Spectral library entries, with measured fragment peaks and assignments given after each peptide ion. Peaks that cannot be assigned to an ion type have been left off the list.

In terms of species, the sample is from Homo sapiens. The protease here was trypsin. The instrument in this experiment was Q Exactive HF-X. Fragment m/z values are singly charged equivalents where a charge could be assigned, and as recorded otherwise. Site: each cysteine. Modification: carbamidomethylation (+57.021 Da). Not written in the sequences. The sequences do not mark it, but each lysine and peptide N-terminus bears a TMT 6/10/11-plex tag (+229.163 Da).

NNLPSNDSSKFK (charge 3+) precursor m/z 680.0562
230.171 : 981 [tag ion]
316.219 : 54 [a1+]
344.214 : 186 [b1+]
376.277 : 273 [y1+]
430.262 : 108 [a2+]
458.257 : 458 [b2+]
523.346 : 125 [y2+]
543.347 : 250 [a3+]
571.342 : 324 [b3+]
967.637 : 56 [y4+]
984.498 : 106 [b7+]
1054.669 : 433 [y5+]
1370.771 : 55 [y8+]
1467.825 : 532 [y9+]
1580.910 : 53 [y10+]
2038.160 : 999 [p+]
Reliability: 99%

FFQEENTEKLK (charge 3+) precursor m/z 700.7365
120.081 : 116 [imm F]
230.171 : 999 [tag ion]
349.245 : 90 [a1+]
376.277 : 248 [y1+]
377.240 : 173 [b1+]
489.361 : 94 [y2+]
524.308 : 80 [b2+]
652.367 : 69 [b3+]
781.408 : 56 [b4+]
846.620 : 75 [y3+]
1076.713 : 37 [y5+]
1190.755 : 54 [y6+]
1319.796 : 49 [y7+]
1448.839 : 40 [y8+]
1576.897 : 38 [y9+]
1611.849 : 48 [b9+]
1723.968 : 70 [y10+]
Reliability: 99%

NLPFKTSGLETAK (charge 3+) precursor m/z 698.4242
120.081 : 110 [imm F]
230.171 : 999 [tag ion]
316.219 : 67 [a1+]
344.214 : 406 [b1+]
376.277 : 279 [y1+]
429.304 : 174 [a2+]
447.314 : 80 [y2+]
457.299 : 216 [b2+]
548.362 : 98 [y3+]
677.406 : 72 [y4+]
1035.593 : 89 [y8+]
1058.680 : 58 [b5+]
1303.782 : 62 [b8+]
1545.908 : 64 [b10+]
Reliability: 99%

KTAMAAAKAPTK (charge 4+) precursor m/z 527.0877
230.171 : 460 [tag ion]
376.277 : 149 [y1+]
477.325 : 51 [y2+]
559.435 : 82 [a1+]
574.378 : 379 [y3+]
587.431 : 60 [b1+]
645.415 : 160 [y4+]
688.477 : 80 [b2+]
731.519 : 125 [a3+]
759.514 : 142 [b3+]
862.561 : 58 [a4+]
890.554 : 158 [b4+]
961.593 : 154 [b5+]
1032.631 : 202 [b6+]
1103.667 : 94 [b7+]
1144.748 : 66 [y7+]
1346.833 : 86 [y9+]
1460.927 : 171 [b8+]
1518.910 : 51 [y11+]
1531.963 : 98 [b9+]
2105.334 : 999 [p+]
Reliability: 99%